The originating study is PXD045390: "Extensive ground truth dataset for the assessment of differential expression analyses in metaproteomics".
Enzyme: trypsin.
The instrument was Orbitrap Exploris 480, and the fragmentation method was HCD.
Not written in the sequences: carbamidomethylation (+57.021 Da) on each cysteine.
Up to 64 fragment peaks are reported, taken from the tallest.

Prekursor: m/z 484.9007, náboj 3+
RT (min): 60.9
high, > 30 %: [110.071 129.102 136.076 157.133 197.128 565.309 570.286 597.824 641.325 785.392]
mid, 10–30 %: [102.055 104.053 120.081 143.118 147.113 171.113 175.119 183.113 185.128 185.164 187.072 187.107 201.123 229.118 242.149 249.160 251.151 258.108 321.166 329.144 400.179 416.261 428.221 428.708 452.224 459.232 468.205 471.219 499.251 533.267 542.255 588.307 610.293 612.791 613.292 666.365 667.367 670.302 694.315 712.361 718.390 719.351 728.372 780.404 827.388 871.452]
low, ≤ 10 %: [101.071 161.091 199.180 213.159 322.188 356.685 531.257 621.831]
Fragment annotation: y1 (175.119), y2 (322.188), y6 (610.293), y8 (780.404), y9²⁺ (459.232), y11²⁺ (531.257), y12²⁺ (612.791), y13²⁺ (670.302), b2 (229.118), a2 (201.123), imm. H (110.071), imm. F (120.081), imm. Y (136.076), y12²⁺ 13C (613.292)
Suggested sequence: LDYSGHGLSGGSFR - very strong
Molecular formula: C63H93N19O21
Calculated mass: 1451.6793 Da
Error: +0.6 ppm
Share of listed intensity explained: 22%
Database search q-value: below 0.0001
Precursor neutral mass: 1451.680 Da
Residues whose order the peaks leave open: S4-G5, G7-L8, S9-S12